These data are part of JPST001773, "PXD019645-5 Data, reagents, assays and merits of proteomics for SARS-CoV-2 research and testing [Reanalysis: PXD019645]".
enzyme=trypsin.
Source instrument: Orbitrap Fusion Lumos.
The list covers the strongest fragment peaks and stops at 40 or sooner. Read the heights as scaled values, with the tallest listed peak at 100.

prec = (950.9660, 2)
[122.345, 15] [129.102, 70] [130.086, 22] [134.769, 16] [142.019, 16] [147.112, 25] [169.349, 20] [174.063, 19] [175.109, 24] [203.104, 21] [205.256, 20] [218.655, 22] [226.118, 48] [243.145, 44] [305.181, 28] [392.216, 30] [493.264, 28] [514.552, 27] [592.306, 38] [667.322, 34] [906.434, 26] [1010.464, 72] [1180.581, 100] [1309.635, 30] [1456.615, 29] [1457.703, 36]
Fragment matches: 129.102 (y1-18) | 130.086 (y1-17) | 147.112 (y1) | 175.109 (a2) | 203.104 (b2) | 243.145 (internal NK) | 305.181 (y3) | 392.216 (y4) | 493.264 (y5) | 592.306 (b5) | 667.322 (y7) | 906.434 (y9-17) | 1010.464 (y10) | 1180.581 (y12) | 1309.635 (y13)
Rank 1: TTNKFEGLSQQSSTSSAK
Estimated confidence: very strong, 99%
Competing matches: none
Mods: none | Monoisotopic mass: 1899.9174 Da | Mass error: +0.0 ppm | Share of listed intensity explained: 69% | Backbone bonds with an ion: 9 of 17 | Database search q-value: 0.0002 | Stretches of unproven order: N3-F5, G7-L8, S9-Q11, S16-A17